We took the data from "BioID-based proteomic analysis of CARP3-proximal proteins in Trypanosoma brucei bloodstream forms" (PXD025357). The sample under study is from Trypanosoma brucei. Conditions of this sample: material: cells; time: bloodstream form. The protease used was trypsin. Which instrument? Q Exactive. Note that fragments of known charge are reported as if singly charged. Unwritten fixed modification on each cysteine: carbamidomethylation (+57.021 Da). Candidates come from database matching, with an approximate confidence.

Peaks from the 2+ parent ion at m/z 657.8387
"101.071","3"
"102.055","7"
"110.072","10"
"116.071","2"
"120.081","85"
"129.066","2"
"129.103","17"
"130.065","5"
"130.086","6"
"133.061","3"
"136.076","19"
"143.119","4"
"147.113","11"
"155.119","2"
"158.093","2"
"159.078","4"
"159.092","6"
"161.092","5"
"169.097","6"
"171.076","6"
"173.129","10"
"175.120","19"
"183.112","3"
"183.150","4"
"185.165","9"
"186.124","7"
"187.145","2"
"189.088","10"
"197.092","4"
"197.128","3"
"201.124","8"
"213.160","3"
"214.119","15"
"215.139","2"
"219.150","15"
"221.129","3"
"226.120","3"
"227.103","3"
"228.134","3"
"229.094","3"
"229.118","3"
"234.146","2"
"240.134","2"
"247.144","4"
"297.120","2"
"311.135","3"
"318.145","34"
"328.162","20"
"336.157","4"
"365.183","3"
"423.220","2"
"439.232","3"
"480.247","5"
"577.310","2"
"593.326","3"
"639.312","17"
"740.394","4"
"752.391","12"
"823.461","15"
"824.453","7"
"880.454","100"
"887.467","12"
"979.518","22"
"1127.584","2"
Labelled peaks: 175.120 y(1) +R | 439.232 y(3) +YT | 639.312 y(5) +AE | 752.391 y(6) +L | 880.454 y(8) +GA | 979.518 y(9) +V | 189.088 b(2) +TS | 336.157 b(3) +F | 158.093 y(1)-NH3 | 171.076 b(2)-H2O | 318.145 b(3)-H2O | 161.092 a(2) | 101.071 int(GA-CO) | 129.066 int(GA) | 219.150 int(FV-CO) | 228.134 int(VGA) | 247.144 int(FV) | 102.055 immonium E | 120.081 immonium F | 136.076 immonium Y
Peptide: TSFVGALAEYTR, confident
Modified residues: none; Explained intensity: 60%; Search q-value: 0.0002; Protein: AAA+ ATPase domain-containing protein (Tb07.13M20.500, Q57YA5); Protein positions: 321-332; Taxon: Trypanosoma brucei; Neutral mass: 1313.663 Da; Residues whose order the peaks leave open: T1-S2, G5-A6, A8-E9, Y10-T11